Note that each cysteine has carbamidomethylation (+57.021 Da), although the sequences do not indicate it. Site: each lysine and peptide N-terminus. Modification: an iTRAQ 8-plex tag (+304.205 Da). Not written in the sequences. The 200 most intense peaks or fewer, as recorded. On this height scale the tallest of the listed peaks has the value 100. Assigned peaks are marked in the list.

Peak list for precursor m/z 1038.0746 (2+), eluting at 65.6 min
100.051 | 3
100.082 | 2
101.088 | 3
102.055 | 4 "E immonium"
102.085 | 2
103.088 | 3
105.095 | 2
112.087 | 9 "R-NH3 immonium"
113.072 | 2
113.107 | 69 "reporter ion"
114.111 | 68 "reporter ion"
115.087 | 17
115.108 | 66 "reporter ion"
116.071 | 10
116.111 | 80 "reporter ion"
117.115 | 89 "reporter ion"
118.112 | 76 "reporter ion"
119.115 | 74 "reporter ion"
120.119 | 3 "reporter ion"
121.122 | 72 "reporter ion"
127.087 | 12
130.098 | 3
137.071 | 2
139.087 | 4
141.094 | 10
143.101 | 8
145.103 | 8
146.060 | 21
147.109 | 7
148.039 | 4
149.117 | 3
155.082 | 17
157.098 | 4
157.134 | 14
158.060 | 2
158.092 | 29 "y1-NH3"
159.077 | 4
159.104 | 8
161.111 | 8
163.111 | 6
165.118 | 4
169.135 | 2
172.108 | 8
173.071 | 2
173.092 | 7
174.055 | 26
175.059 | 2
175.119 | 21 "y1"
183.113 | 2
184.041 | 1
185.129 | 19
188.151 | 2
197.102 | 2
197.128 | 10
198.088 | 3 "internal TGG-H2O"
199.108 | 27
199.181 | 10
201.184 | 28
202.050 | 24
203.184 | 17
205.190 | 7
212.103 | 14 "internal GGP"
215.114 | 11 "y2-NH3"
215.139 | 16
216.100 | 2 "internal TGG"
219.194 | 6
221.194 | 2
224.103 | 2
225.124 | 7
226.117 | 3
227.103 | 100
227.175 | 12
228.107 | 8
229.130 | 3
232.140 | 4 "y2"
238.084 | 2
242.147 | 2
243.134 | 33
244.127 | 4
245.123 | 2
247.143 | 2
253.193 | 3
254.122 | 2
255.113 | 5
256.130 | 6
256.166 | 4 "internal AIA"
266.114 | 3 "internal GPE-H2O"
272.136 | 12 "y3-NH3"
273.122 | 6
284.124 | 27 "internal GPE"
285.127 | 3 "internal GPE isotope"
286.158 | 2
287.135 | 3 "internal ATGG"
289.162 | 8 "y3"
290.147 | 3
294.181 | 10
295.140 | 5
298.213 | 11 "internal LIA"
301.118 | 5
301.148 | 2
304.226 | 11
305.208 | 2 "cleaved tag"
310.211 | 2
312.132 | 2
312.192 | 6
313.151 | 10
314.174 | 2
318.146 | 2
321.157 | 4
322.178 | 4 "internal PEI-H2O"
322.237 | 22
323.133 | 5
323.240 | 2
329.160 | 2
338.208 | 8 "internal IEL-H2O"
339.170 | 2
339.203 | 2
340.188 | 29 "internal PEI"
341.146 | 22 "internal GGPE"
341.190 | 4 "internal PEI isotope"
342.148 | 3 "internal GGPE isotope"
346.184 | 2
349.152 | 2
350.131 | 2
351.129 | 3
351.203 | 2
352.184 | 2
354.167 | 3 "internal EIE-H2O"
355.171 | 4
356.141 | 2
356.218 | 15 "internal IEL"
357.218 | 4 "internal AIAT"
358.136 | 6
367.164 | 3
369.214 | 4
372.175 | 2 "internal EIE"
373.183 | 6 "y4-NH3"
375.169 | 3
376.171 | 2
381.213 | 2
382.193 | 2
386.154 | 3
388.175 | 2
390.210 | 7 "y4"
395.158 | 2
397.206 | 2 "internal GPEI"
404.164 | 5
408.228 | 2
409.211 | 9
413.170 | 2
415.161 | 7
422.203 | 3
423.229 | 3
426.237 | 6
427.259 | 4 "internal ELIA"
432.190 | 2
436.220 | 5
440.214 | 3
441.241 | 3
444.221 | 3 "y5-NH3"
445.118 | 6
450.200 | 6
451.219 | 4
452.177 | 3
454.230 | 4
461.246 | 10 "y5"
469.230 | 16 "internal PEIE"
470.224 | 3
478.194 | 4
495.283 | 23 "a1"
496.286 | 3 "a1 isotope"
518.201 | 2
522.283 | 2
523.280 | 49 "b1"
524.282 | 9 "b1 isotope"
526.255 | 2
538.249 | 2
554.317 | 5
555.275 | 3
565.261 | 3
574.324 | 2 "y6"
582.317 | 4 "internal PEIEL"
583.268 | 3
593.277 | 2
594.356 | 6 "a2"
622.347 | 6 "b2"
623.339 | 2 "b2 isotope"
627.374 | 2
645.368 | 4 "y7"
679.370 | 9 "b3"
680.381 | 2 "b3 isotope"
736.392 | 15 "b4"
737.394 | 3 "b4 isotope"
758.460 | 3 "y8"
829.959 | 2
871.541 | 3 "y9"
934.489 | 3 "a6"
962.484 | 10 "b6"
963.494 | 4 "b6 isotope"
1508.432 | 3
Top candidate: W(diox)VGGPEIELIAIATGGR
ID confidence: 90%
Mods: dioxidation on W1
Elemental formula: C86[13C]7H151N24[15N]O28
Calculated monoisotopic mass: 2074.1366 Da
Share of listed intensity explained: 55%
Bonds covered: 14 of 16
Protein match: T-complex protein 1 subunit epsilon (Cct5, Q68FQ0)
Neutral mass: 2074.135 Da

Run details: Species: Rattus rattus. Sample details: material: INS-1E insulinoma cells; strain: INS-1E. The peptides result from digestion with trypsin. MS2 spectra: HCD, acquired on LTQ Orbitrap Velos.